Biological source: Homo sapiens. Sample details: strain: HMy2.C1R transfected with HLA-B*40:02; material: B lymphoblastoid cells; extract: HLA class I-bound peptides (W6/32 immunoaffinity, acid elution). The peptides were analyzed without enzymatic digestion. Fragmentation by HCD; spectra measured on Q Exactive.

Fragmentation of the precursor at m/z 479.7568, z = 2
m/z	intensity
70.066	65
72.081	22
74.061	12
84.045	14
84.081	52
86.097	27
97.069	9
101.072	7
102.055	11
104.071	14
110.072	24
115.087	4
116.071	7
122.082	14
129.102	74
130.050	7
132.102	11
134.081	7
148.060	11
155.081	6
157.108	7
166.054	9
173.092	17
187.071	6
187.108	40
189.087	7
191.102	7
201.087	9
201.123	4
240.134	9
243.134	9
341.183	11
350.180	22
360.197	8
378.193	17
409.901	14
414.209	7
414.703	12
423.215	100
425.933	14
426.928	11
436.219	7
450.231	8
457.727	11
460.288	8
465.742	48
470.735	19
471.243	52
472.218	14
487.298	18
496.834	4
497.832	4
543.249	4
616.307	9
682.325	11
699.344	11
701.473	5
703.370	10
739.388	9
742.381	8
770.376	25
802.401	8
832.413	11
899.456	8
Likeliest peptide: REGEARQL (0.98)
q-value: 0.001 | Protein match: Rho guanine nucleotide exchange factor 18 (ARHGEF18, Q6ZSZ5) | Residues: 1091-1098 | Organism: Homo sapiens | Observed mass: 957.499 Da | Residues whose order the peaks leave open: E2-E4
Labelled peaks:
84.05: imm. E-18
86.10: imm. L/I
101.07: imm. Q
102.06: imm. E
132.10: y1
243.13: y2-17
350.18: b6^2
414.21: b7^2
471.24: parent-17^2
472.22: b4
487.30: y4
543.25: b5
682.33: b6-17
699.34: b6
802.40: y7